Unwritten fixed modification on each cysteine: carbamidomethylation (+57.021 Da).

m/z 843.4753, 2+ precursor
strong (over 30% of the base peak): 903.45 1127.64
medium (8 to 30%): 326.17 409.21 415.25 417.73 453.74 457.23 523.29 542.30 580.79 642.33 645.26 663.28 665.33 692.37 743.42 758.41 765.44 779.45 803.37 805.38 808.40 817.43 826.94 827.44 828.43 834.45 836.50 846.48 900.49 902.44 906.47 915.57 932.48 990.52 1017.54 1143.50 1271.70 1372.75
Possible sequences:
1. VTLTGSPDGPLVALAFK (confidence 0.90)
PTMs: none; Elemental formula: C78H128N18O23; Theoretical neutral mass: 1684.9400 Da
Fragment assignments: 415.25 -> b4, 743.42 -> y15²⁺, 915.57 -> y9, 1127.64 -> y11, 1271.70 -> y13, 1372.75 -> y14

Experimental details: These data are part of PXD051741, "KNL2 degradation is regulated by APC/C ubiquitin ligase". The sample analysed here came from Arabidopsis thaliana. Cleaved with trypsin. Data acquired on maXis.